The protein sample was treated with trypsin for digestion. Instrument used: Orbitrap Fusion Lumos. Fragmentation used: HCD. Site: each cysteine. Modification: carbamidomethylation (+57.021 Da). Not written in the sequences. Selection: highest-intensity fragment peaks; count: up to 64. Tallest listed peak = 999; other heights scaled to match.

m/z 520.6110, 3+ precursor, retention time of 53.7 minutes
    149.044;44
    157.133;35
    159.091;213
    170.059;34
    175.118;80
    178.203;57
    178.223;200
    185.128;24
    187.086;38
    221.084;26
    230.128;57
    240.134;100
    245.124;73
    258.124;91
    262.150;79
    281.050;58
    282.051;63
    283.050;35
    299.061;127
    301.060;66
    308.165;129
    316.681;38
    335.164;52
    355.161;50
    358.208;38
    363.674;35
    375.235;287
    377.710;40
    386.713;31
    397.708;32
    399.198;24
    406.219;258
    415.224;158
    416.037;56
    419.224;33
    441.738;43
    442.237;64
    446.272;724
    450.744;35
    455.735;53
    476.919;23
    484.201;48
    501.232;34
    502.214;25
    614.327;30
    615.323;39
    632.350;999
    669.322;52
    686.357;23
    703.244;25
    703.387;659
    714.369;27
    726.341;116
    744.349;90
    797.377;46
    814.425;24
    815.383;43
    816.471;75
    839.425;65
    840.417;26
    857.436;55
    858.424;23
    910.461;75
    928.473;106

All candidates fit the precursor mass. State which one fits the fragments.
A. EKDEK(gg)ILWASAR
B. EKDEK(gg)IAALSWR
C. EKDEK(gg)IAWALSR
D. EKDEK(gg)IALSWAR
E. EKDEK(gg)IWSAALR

Option C: EKDEK(gg)IAWALSR. Matched b and y ion counts: 7 for A, 9 for B, 12 for C, 9 for D and 6 for E.

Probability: 99%
Assigned peaks: 175.118 (y1 +R) | 262.150 (y2 +S) | 375.235 (y3 +L) | 446.272 (y4 +A) | 632.350 (y5 +W) | 316.681 (y5++) | 703.387 (y6 +A) | 816.471 (y7 +I) | 502.214 (b4) | 744.349 (b5 +K(gg)) | 857.436 (b6 +I) | 928.473 (b7 +A) | 245.124 (y2-NH3) | 358.208 (y3-NH3) | 615.323 (y5-NH3) | 308.165 (y5-NH3++) | 686.357 (y6-NH3) | 240.134 (b2-H2O) | 355.161 (b3-H2O) | 484.201 (b4-H2O) | 726.341 (b5-H2O) | 363.674 (b5-H2O++) | 839.425 (b6-H2O) | 910.461 (b7-H2O) | 455.735 (b7-H2O++) | 157.133 (internal-IA-CO) | 185.128 (internal-IA) | 230.128 (internal-AW-CO) | 258.124 (internal-AW) | 159.091 (imm W)